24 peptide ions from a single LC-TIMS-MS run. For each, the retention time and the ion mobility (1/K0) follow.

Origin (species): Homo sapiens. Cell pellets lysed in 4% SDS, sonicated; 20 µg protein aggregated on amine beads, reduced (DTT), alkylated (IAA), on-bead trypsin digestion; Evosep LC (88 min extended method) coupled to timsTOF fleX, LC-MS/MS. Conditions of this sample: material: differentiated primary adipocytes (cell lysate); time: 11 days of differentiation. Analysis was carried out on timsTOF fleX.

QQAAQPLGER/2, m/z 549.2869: 5.4 min, 1/K0 0.824
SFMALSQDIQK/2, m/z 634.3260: 36.6 min, 1/K0 0.924
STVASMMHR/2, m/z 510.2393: 7.6 min, 1/K0 0.834
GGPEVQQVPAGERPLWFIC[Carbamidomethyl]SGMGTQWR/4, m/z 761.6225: 67.7 min, 1/K0 0.941
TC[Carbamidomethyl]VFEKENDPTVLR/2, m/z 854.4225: 21.7 min, 1/K0 1.076
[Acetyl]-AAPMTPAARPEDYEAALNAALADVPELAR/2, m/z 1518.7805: 79.6 min, 1/K0 1.416
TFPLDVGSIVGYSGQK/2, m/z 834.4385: 58.8 min, 1/K0 1.039
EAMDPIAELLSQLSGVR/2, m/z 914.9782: 80.9 min, 1/K0 1.116
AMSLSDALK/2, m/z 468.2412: 29.0 min, 1/K0 0.816
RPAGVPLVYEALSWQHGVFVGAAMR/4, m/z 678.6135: 74.9 min, 1/K0 0.924
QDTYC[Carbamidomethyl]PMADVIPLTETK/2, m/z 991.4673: 53.3 min, 1/K0 1.145
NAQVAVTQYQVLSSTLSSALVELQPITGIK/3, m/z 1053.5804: 80.6 min, 1/K0 1.192
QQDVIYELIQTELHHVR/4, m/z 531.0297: 74.4 min, 1/K0 0.774
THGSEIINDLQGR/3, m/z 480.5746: 21.6 min, 1/K0 0.720
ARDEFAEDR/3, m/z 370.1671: 5.3 min, 1/K0 0.692
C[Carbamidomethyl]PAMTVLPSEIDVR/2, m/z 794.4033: 44.2 min, 1/K0 1.015
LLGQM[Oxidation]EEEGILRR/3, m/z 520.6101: 25.7 min, 1/K0 0.798
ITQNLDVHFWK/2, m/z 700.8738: 38.0 min, 1/K0 1.011
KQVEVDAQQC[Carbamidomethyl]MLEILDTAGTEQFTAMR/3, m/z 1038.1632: 78.0 min, 1/K0 1.007
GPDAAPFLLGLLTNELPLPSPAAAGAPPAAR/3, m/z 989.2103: 80.5 min, 1/K0 1.031
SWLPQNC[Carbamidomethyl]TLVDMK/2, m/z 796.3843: 47.6 min, 1/K0 1.022
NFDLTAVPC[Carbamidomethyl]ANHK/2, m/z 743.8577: 26.7 min, 1/K0 0.992
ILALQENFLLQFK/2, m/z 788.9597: 77.8 min, 1/K0 1.049
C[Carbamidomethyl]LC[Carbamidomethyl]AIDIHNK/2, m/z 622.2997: 12.6 min, 1/K0 0.909